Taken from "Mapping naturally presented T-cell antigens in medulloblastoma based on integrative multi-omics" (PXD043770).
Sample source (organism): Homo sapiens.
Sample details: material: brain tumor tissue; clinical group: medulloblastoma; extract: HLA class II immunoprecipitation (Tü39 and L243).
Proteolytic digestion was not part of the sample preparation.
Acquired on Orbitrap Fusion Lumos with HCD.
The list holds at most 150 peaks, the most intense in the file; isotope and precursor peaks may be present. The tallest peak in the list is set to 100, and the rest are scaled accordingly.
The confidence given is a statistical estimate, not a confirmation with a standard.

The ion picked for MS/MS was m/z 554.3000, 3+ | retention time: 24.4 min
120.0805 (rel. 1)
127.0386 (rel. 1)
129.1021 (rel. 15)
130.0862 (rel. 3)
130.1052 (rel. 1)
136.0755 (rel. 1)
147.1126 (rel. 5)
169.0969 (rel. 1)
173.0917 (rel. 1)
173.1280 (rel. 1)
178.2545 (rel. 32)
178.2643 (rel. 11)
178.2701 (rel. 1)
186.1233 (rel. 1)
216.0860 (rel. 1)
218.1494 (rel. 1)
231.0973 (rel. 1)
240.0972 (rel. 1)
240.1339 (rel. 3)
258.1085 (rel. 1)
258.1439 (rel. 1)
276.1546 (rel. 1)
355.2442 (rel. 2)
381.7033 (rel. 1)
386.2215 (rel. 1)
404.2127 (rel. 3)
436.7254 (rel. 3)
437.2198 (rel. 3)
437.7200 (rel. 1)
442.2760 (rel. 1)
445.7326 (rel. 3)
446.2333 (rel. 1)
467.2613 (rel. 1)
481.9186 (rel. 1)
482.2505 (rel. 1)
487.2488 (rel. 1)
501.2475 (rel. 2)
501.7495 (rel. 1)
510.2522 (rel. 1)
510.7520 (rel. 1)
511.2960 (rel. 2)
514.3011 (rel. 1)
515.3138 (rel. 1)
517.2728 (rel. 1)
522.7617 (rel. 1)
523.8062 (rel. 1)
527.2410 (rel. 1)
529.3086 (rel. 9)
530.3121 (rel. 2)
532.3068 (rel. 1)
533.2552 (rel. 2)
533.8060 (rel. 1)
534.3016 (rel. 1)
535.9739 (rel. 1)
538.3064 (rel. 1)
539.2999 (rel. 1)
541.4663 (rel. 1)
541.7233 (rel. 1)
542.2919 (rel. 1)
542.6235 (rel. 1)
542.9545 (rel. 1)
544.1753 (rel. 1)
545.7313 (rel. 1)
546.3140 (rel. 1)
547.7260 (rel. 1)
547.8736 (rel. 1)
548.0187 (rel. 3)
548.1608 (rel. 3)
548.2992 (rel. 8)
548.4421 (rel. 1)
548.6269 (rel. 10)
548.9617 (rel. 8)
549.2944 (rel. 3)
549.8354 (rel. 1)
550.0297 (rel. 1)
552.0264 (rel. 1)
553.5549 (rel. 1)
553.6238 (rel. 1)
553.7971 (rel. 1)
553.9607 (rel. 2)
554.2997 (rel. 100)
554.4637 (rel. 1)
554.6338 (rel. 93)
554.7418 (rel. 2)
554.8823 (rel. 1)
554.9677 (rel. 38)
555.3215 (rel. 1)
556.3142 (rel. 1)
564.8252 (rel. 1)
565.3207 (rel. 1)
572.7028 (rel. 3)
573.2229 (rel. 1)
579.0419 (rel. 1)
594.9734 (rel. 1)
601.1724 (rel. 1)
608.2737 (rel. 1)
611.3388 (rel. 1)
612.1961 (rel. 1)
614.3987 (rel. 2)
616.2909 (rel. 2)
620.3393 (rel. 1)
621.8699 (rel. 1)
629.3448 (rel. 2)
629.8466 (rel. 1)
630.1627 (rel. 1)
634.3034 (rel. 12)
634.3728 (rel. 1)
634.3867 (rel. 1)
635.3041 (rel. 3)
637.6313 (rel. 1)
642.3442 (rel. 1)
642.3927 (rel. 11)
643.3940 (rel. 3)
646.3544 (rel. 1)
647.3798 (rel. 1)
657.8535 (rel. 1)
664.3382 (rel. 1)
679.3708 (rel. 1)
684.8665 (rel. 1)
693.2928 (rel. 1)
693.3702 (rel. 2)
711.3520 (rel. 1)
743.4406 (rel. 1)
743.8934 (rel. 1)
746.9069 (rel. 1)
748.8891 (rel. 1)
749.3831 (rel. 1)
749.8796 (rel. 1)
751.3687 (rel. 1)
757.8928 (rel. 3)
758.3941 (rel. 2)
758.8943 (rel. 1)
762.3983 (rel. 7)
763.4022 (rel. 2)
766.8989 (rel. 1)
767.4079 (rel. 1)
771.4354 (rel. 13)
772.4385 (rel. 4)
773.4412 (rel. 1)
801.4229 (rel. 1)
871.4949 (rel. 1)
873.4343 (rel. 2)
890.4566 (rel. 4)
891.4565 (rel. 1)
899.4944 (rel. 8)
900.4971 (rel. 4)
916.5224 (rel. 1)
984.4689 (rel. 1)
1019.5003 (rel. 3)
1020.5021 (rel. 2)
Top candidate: RVVSSIEQKTEGAEK
Estimated confidence: 99%
Error: -0.6 ppm | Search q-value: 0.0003 | Protein: 14-3-3 protein zeta/delta (YWHAZ, P63104) | Order taken from the database: R1-V3
Peak assignments:
mz,ion
554.2997,p+++
554.6338,p+++ isotope
554.9677,p+++ 2nd isotope
129.1021,y1-H2O
771.4354,b7
634.3034,y6
642.3927,b6
548.6269,p-NH3+++
529.3086,b5
548.9617,p-NH3+++ isotope
548.2992,p-H2O+++
899.4944,b8
762.3983,y7
147.1126,y1
900.4971,b8 isotope
890.4566,y8
772.4385,b7 isotope
757.8928,b14++
437.2198,y8-NH3++
130.0862,y1-NH3
404.2127,y4
643.3940,b6 isotope
445.7326,y8++
1019.5003,y9
436.7254,y8-H2O++
549.2944,p-NH3+++ 2nd isotope
635.3041,y6 isotope
530.3121,b5 isotope
614.3987,a6
629.3448,b11++
758.3941,b14++ isotope
873.4343,y8-NH3
616.2909,y6-H2O
533.2552,y5
501.2475,y9-H2O++
763.4022,y7 isotope
1020.5021,y9 isotope
511.2960,b5-H2O
693.3702,b13++
355.2442,b3
276.1546,y2
891.4565,y8 isotope
629.8466,b11++ isotope
743.4406,a7
758.8943,b14++ 2nd isotope
510.2522,y9++
748.8891,b14-H2O++
386.2215,b7++
381.7033,y7++
130.1052,y1-H2O isotope
120.0805,b2-NH3++
437.7200,y8-NH3++ isotope
446.2333,y8++ isotope
487.2488,EQKT internal
258.1439,y2-H2O
240.0972,EQ-H2O internal
620.3393,b11-H2O++
871.4949,a8
501.7495,y9-H2O++ isotope
258.1085,EQ internal
564.8252,b10++
773.4412,b7 2nd isotope
657.8535,b12++
442.2760,b4
510.7520,y9++ isotope
743.8934,y14-H2O++
514.3011,b9++
231.0973,TE internal